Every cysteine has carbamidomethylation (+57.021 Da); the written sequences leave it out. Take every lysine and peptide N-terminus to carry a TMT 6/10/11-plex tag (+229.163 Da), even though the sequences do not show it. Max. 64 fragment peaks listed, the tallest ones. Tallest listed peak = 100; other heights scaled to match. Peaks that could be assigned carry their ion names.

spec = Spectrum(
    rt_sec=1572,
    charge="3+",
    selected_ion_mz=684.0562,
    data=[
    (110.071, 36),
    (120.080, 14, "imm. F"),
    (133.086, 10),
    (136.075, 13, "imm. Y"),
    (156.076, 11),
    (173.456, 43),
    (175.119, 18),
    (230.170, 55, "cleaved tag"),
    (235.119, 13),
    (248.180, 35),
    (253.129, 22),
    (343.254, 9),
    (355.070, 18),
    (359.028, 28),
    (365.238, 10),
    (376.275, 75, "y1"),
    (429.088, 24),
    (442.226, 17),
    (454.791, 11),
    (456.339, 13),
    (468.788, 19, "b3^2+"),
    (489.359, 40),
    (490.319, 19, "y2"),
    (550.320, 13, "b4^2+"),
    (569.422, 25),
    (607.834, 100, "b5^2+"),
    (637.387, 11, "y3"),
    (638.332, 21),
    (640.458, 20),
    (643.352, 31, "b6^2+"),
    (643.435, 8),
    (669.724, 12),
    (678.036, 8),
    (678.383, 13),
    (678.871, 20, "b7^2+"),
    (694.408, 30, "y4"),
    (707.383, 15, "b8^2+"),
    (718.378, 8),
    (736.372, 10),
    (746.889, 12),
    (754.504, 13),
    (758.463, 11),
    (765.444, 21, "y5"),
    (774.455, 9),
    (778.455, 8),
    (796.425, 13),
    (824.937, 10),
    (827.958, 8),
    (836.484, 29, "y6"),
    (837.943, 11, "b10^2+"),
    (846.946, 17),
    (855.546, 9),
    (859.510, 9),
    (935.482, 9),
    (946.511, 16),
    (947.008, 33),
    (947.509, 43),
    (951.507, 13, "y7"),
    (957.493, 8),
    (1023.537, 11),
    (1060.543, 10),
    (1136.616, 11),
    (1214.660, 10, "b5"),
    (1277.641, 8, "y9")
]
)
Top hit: KWYYN[Deamidated]AAGFNK
Probability correct: 90%
Molecular formula: C90[13C]12H147N18[15N]3O23
Mass error: +8.5 ppm
Backbone bonds with an ion: 9 of 10
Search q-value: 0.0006
Taxon: Homo sapiens

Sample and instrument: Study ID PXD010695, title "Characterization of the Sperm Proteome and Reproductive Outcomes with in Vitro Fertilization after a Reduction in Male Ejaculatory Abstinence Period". The sample was obtained from Homo sapiens. Experimental condition: material: sperm from semen; clinical group: normal. Enzyme used for proteolysis: trypsin. Mass spectrometer Orbitrap Fusion, fragmentation HCD.